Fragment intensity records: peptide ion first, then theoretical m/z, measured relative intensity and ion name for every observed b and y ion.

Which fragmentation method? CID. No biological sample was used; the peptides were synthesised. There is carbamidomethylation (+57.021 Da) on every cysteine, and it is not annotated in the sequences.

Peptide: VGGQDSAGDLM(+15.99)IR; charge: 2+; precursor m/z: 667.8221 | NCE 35
m/z = 214.1186 | h = 1 | assignment = b3 / m/z = 288.2030 | h = 9 | assignment = y2 / m/z = 342.1772 | h = 9 | assignment = b4 / m/z = 396.2076 | h = 1 | assignment = y7(2+) / m/z = 435.2384 | h = 20 | assignment = y3 / m/z = 457.2041 | h = 25 | assignment = b5 / m/z = 497.2371 | h = 1 | assignment = y9(2+) / m/z = 544.2361 | h = 8 | assignment = b6 /
m/z = 548.3225 | h = 38 | assignment = y4 / m/z = 561.2664 | h = 7 | assignment = y10(2+) / m/z = 589.7772 | h = 20 | assignment = y11(2+) / m/z = 615.2733 | h = 21 | assignment = b7 / m/z = 618.2879 | h = 27 | assignment = y12(2+) / m/z = 663.3494 | h = 2 | assignment = y5 / m/z = 672.2947 | h = 1 | assignment = b8 / m/z = 720.3709 | h = 100 | assignment = y6 /
m/z = 787.3217 | h = 15 | assignment = b9 / m/z = 791.4080 | h = 52 | assignment = y7 / m/z = 878.4400 | h = 67 | assignment = y8 / m/z = 900.4058 | h = 7 | assignment = b10 / m/z = 993.4670 | h = 52 | assignment = y9 / m/z = 1047.4412 | h = 4 | assignment = b11 / m/z = 1121.5255 | h = 1 | assignment = y10 / m/z = 1160.5253 | h = 9 | assignment = b12 /
m/z = 1178.5470 | h = 2 | assignment = y11 / m/z = 1235.5685 | h = 1 | assignment = y12

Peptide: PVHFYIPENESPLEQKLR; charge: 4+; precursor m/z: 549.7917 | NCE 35
m/z = 175.1190 | h = 1 | assignment = y1 / m/z = 182.1237 | h = 1 | assignment = y4(3+) / m/z = 197.1284 | h = 1 | assignment = b2 / m/z = 225.1379 | h = 1 | assignment = y5(3+) / m/z = 241.1315 | h = 1 | assignment = b4(2+) / m/z = 262.8326 | h = 1 | assignment = y6(3+) / m/z = 272.6819 | h = 1 | assignment = y4(2+) / m/z = 288.2030 | h = 1 | assignment = y2 /
m/z = 295.1835 | h = 1 | assignment = y7(3+) / m/z = 322.6632 | h = 4 | assignment = b5(2+) / m/z = 324.1942 | h = 1 | assignment = y8(3+) / m/z = 334.1874 | h = 1 | assignment = b3 / m/z = 337.2032 | h = 1 | assignment = y5(2+) / m/z = 379.2052 | h = 15 | assignment = b6(2+) / m/z = 393.7452 | h = 1 | assignment = y6(2+) / m/z = 405.2227 | h = 1 | assignment = y10(3+) /
m/z = 416.2980 | h = 1 | assignment = y3 / m/z = 427.7316 | h = 2 | assignment = b7(2+) / m/z = 442.2716 | h = 1 | assignment = y7(2+) / m/z = 448.2369 | h = 1 | assignment = y11(3+) / m/z = 480.5878 | h = 100 | assignment = y12(3+) / m/z = 485.7876 | h = 5 | assignment = y8(2+) / m/z = 492.2529 | h = 4 | assignment = b8(2+) / m/z = 518.2825 | h = 4 | assignment = y13(3+) /
m/z = 544.3566 | h = 1 | assignment = y4 / m/z = 572.6370 | h = 1 | assignment = y14(3+) / m/z = 607.3304 | h = 8 | assignment = y10(2+) / m/z = 613.7957 | h = 3 | assignment = b10(2+) / m/z = 621.6597 | h = 1 | assignment = y15(3+) / m/z = 644.3191 | h = 13 | assignment = b5 / m/z = 657.3117 | h = 28 | assignment = b11(2+) / m/z = 667.3461 | h = 1 | assignment = y16(3+) /
m/z = 671.8517 | h = 3 | assignment = y11(2+) / m/z = 673.3992 | h = 1 | assignment = y5 / m/z = 700.3688 | h = 1 | assignment = y17(3+) / m/z = 705.8381 | h = 1 | assignment = b12(2+) / m/z = 720.3781 | h = 37 | assignment = y12(2+) / m/z = 757.4032 | h = 24 | assignment = b6 / m/z = 762.3801 | h = 1 | assignment = b13(2+) / m/z = 776.9201 | h = 1 | assignment = y13(2+) /
m/z = 786.4832 | h = 1 | assignment = y6 / m/z = 826.9014 | h = 1 | assignment = b14(2+) / m/z = 854.4559 | h = 1 | assignment = b7 / m/z = 858.4518 | h = 1 | assignment = y14(2+) / m/z = 883.5359 | h = 1 | assignment = y7 / m/z = 890.9307 | h = 1 | assignment = b15(2+) / m/z = 931.9860 | h = 1 | assignment = y15(2+) / m/z = 954.9781 | h = 1 | assignment = b16(2+) /
m/z = 970.5680 | h = 1 | assignment = y8 / m/z = 983.4985 | h = 1 | assignment = b8 / m/z = 1000.5154 | h = 1 | assignment = y16(2+) / m/z = 1097.5415 | h = 1 | assignment = b9 / m/z = 1099.6106 | h = 1 | assignment = y9 / m/z = 1226.5841 | h = 1 | assignment = b10 / m/z = 1313.6161 | h = 1 | assignment = b11

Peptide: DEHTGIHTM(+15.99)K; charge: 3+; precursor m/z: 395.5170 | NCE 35
m/z = 147.1128 | h = 2 | assignment = y1 / m/z = 242.0953 | h = 1 | assignment = b4(2+) / m/z = 245.0768 | h = 15 | assignment = b2 / m/z = 266.6310 | h = 21 | assignment = y4(2+) / m/z = 294.1482 | h = 3 | assignment = y2 / m/z = 323.1731 | h = 2 | assignment = y5(2+) / m/z = 327.1481 | h = 1 | assignment = b6(2+) / m/z = 351.6838 | h = 100 | assignment = y6(2+) /
m/z = 382.1357 | h = 48 | assignment = b3 / m/z = 395.1959 | h = 1 | assignment = y3 / m/z = 402.2076 | h = 13 | assignment = y7(2+) / m/z = 446.2014 | h = 3 | assignment = b8(2+) / m/z = 470.7371 | h = 43 | assignment = y8(2+) / m/z = 483.1834 | h = 4 | assignment = b4 / m/z = 519.7191 | h = 9 | assignment = b9(2+) / m/z = 532.2548 | h = 9 | assignment = y4 /
m/z = 535.2584 | h = 1 | assignment = y9(2+) / m/z = 540.2049 | h = 10 | assignment = b5 / m/z = 645.3389 | h = 1 | assignment = y5 / m/z = 653.2889 | h = 10 | assignment = b6 / m/z = 702.3604 | h = 3 | assignment = y6 / m/z = 790.3478 | h = 1 | assignment = b7 / m/z = 803.4080 | h = 2 | assignment = y7 / m/z = 891.3955 | h = 1 | assignment = b8

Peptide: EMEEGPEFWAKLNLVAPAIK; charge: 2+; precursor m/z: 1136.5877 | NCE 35
m/z = 331.2340 | h = 2 | assignment = y3 / m/z = 390.1329 | h = 2 | assignment = b3 / m/z = 428.2867 | h = 78 | assignment = y4 / m/z = 499.3239 | h = 57 | assignment = y5 / m/z = 519.1755 | h = 3 | assignment = b4 / m/z = 569.3713 | h = 2 | assignment = y11(2+) / m/z = 576.1970 | h = 2 | assignment = b5 / m/z = 598.3923 | h = 21 | assignment = y6 /
m/z = 662.4110 | h = 5 | assignment = y12(2+) / m/z = 667.7897 | h = 4 | assignment = b11(2+) / m/z = 673.2498 | h = 5 | assignment = b6 / m/z = 711.4763 | h = 16 | assignment = y7 / m/z = 724.3317 | h = 2 | assignment = b12(2+) / m/z = 735.9452 | h = 10 | assignment = y13(2+) / m/z = 781.3532 | h = 27 | assignment = b13(2+) / m/z = 800.4665 | h = 10 | assignment = y14(2+) /
m/z = 802.2924 | h = 7 | assignment = b7 / m/z = 825.5193 | h = 42 | assignment = y8 / m/z = 848.9929 | h = 23 | assignment = y15(2+) / m/z = 877.5036 | h = 100 | assignment = y16(2+) / m/z = 887.4294 | h = 9 | assignment = b15(2+) / m/z = 938.6033 | h = 43 | assignment = y9 / m/z = 942.0249 | h = 51 | assignment = y17(2+) / m/z = 949.3608 | h = 24 | assignment = b8 /
m/z = 971.4744 | h = 6 | assignment = b17(2+) / m/z = 1006.9930 | h = 44 | assignment = b18(2+) / m/z = 1063.5350 | h = 7 | assignment = b19(2+) / m/z = 1066.6982 | h = 48 | assignment = y10 / m/z = 1137.7354 | h = 4 | assignment = y11 / m/z = 1206.4772 | h = 26 | assignment = b10 / m/z = 1323.8147 | h = 69 | assignment = y12 / m/z = 1334.5721 | h = 2 | assignment = b11 /
m/z = 1447.6562 | h = 20 | assignment = b12 / m/z = 1470.8832 | h = 44 | assignment = y13 / m/z = 1561.6991 | h = 9 | assignment = b13 / m/z = 1599.9258 | h = 3 | assignment = y14 / m/z = 1674.7832 | h = 11 | assignment = b14 / m/z = 1696.9785 | h = 19 | assignment = y15 / m/z = 1754.0000 | h = 9 | assignment = y16 / m/z = 1773.8517 | h = 38 | assignment = b15 /
m/z = 1844.8888 | h = 72 | assignment = b16

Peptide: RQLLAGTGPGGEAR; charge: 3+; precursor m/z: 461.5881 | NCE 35
m/z = 143.0871 | h = 1 | assignment = b2(2+) / m/z = 175.1190 | h = 1 | assignment = y1 / m/z = 199.6292 | h = 1 | assignment = b3(2+) / m/z = 216.6137 | h = 1 | assignment = y4(2+) / m/z = 246.1561 | h = 12 | assignment = y2 / m/z = 256.1712 | h = 2 | assignment = b4(2+) / m/z = 285.1670 | h = 1 | assignment = b2 / m/z = 293.6508 | h = 100 | assignment = y6(2+) /
m/z = 320.2005 | h = 2 | assignment = b6(2+) / m/z = 322.1616 | h = 26 | assignment = y7(2+) / m/z = 370.7243 | h = 14 | assignment = b7(2+) / m/z = 372.6854 | h = 5 | assignment = y8(2+) / m/z = 375.1987 | h = 3 | assignment = y3 / m/z = 398.2510 | h = 7 | assignment = b3 / m/z = 399.2350 | h = 43 | assignment = b8(2+) / m/z = 401.1961 | h = 9 | assignment = y9(2+) /
m/z = 432.2201 | h = 12 | assignment = y4 / m/z = 436.7147 | h = 4 | assignment = y10(2+) / m/z = 447.7614 | h = 3 | assignment = b9(2+) / m/z = 476.2722 | h = 5 | assignment = b10(2+) / m/z = 489.2416 | h = 17 | assignment = y5 / m/z = 493.2567 | h = 1 | assignment = y11(2+) / m/z = 511.3351 | h = 11 | assignment = b4 / m/z = 549.7988 | h = 1 | assignment = y12(2+) /
m/z = 569.3042 | h = 3 | assignment = b12(2+) / m/z = 582.3722 | h = 19 | assignment = b5 / m/z = 586.2944 | h = 84 | assignment = y6 / m/z = 604.8228 | h = 2 | assignment = b13(2+) / m/z = 639.3937 | h = 5 | assignment = b6 / m/z = 643.3158 | h = 11 | assignment = y7 / m/z = 740.4413 | h = 10 | assignment = b7 / m/z = 744.3635 | h = 1 | assignment = y8 /
m/z = 797.4628 | h = 18 | assignment = b8 / m/z = 801.3849 | h = 1 | assignment = y9 / m/z = 872.4221 | h = 1 | assignment = y10 / m/z = 951.5370 | h = 1 | assignment = b10 / m/z = 1008.5585 | h = 1 | assignment = b11